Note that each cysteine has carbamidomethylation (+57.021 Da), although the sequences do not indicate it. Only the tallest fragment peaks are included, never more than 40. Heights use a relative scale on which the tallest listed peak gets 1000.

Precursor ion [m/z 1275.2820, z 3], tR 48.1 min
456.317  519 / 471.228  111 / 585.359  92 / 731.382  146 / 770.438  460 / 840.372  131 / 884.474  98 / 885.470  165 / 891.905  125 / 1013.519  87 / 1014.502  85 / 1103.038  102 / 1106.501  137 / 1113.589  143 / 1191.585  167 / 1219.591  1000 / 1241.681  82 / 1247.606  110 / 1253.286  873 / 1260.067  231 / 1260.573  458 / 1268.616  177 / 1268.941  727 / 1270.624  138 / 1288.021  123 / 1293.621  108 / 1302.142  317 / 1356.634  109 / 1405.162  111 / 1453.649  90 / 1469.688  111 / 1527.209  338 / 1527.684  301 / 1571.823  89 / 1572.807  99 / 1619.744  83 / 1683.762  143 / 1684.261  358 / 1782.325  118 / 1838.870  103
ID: RNAEFLTCNIPTSNASNNM[+15.9949]VTTEKVEN[+0.9840]GQEPVIK at M+1
Chance of being right: 0.90
Alternatives: none found
Chemical formula: C159H260N46O59S2
Calculated monoisotopic mass: 3821.8200 Da
Cleavages seen: 15 of 33
Source protein: Double-stranded RNA-specific adenosine deaminase (ADAR, P55265)
Location: 385-418
Neutral mass: 3822.824 Da (M+1 peak)
Assignments: 456.317 = y4 | 471.228 = b4 | 585.359 = y5 | 731.382 = b6 | 770.438 = y7 | 885.470 = y8 | 1014.502 = y9 | 1103.038 = y20++ | 1106.501 = b9 | 1113.589 = y10 | 1191.585 = a10 | 1219.591 = b10 | 1241.681 = y11 | 1268.941 = parent-H2O+++ | 1293.621 = y24-H2O++ | 1405.162 = b25++ | 1469.688 = b26++ | 1527.209 = b27++ | 1572.807 = y14 | 1619.744 = b29++ | 1684.261 = b30++ | 1782.325 = b32++ | 1838.870 = b33++

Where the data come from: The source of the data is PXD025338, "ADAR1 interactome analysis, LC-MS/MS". The origin of the sample is Homo sapiens. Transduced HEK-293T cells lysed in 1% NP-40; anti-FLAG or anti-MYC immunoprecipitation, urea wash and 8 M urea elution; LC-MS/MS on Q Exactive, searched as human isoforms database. Experimental condition: strain: HEK-293T; material: cells. The enzyme used for digestion was trypsin. Instrument: Q Exactive (fragmentation by HCD).